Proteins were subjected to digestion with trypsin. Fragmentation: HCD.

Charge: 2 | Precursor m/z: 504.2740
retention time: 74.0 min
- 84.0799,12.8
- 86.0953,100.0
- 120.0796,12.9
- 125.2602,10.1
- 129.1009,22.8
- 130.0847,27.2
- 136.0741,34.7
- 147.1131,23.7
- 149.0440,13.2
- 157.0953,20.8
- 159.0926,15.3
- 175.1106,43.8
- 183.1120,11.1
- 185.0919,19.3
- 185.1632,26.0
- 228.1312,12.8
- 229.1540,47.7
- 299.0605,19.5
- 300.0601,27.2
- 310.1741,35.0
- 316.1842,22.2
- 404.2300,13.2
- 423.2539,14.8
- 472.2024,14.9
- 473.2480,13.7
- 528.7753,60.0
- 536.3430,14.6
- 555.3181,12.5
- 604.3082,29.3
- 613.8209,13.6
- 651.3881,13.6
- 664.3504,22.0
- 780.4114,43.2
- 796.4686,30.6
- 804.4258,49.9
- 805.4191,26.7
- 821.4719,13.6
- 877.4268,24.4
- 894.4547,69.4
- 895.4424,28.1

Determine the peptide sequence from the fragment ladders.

A neutral mass of 1006.533 Da follows from the precursor at m/z 504.2740 with charge 2+.

Starting from water plus a proton (19.018), the y series reads from the C-terminus:
y1 147.1131: +128.0953 = K
y2 310.1741: +163.0610 = Y
y3 423.2539: +113.0798 = L/I
y4 536.3430: +113.0891 = L/I
y6 780.4114: +244.0684 = a gap that could be D + E, or M(+15.99) + P
y7 894.4547: +114.0433 = N
Delta mass, final y ion to intact peptide (MH+): 113.09 = L/I

We read the b series from the N-terminus, starting from a proton (1.007):
b2 228.1312: +227.1239 = a gap that could be A + R, or L/I + N, or Q + V
b4 472.2024: +244.0712 = a gap that could be D + E, or M(+15.99) + P

That gives LN<244.0712>LLYK; these steps do not settle the rest. Leu and Ile weigh the same, so both are written L.

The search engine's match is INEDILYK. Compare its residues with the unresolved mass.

ED weighs 244.070, for the gap of 244.0712.
Whole peptide: calculated 1006.534 Da, measured 1006.533.

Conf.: high
Explained peaks:
m/z 86.0953: L/I immonium
m/z 894.4547: y7
m/z 780.4114: y6
m/z 310.1741: y2
m/z 136.0741: Y immonium
m/z 130.0847: y1-NH3
m/z 877.4268: y7-NH3
m/z 147.1131: y1
m/z 129.1009: y1-H2O
m/z 472.2024: b4
m/z 423.2539: y3
m/z 536.3430: y4
m/z 228.1312: b2
m/z 84.0799: K-NH3 immonium